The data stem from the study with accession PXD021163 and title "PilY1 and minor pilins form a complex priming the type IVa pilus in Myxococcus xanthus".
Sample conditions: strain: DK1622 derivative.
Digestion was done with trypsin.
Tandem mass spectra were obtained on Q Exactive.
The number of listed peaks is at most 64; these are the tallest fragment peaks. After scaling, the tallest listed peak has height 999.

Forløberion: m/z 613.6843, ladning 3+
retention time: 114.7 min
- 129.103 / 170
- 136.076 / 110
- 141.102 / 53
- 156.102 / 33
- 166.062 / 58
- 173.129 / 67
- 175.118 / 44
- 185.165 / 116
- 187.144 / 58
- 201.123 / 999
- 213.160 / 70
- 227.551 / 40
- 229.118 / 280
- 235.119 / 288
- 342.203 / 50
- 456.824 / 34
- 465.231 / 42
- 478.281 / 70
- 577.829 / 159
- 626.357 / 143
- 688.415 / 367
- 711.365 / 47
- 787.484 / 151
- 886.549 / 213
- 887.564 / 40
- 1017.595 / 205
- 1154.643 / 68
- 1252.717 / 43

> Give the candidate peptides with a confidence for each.
DIIVFPHMVVPLFVGR [very strong, 99%]

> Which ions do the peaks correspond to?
{"y1": 175.12, "internal-IV-CO": 185.17, "a2": 201.12, "internal-IV": 213.16, "b2": 229.12, "internal-PH": 235.12, "b3": 342.20, "internal-PHMV": 465.23, "y4": 478.28, "y10++": 577.83, "y11++": 626.36, "y6": 688.42, "y7": 787.48, "y8": 886.55, "y9": 1017.60, "y10": 1154.64}

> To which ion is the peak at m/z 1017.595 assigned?
m/z 1017.595 corresponds to y9, i.e. the last 9 residues (MVVPLFVGR), charge 1+.

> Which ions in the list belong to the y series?
y1, y4, y6, y7, y8, y9, y10 and y11.

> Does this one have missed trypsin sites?
Count: 0.

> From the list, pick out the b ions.
b2 and b3.